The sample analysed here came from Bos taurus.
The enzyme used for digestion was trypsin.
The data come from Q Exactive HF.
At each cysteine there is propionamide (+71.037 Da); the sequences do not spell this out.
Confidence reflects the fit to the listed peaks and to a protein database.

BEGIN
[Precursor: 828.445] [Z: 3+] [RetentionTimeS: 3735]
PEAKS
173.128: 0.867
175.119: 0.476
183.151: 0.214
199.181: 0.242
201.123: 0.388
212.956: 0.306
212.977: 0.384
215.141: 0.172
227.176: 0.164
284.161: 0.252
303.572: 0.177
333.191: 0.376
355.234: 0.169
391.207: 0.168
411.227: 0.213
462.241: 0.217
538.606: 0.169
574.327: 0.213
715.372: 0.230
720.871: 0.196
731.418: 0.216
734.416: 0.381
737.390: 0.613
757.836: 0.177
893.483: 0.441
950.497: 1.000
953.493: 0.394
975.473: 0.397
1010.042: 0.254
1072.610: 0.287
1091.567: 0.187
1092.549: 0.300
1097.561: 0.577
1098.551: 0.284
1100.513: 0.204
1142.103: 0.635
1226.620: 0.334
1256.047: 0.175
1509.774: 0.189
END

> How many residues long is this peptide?
It contains 22 residues.

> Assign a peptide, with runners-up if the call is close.
1. SLTYLRPLQGQEFGGVYQIGTR (confidence 90%)

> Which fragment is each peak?
| m/z | ion |
|---|---|
| 950.497 | y9+ |
| 173.128 | a2+ |
| 1142.103 | y20++ |
| 737.390 | y6+ |
| 1097.561 | y10+ |
| 175.119 | y1+ |
| 893.483 | y8+ |
| 953.493 | y17++ |
| 201.123 | b2+ |
| 734.416 | b6+ |
| 333.191 | y3+ |
| 1226.620 | y11+ |
| 1072.610 | b9+ |
| 1010.042 | y18++ |
| 284.161 | b3-H2O+ |
| 574.327 | y5+ |
| 1091.567 | y19++ |

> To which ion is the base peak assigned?
m/z 950.497, ion y9+, the last 9 residues (GGVYQIGTR), charge 1+.

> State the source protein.
NBAS subunit of NRZ tethering complex (NBAS, A0A3Q1MF39), residues 1218 to 1239.

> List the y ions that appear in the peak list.
y1, y3, y5, y6, y8, y9, y10, y11, y17, y18, y19 and y20.

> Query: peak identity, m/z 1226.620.
At m/z 1226.620: y11+, corresponding to the last 11 residues (EFGGVYQIGTR), charge 1+.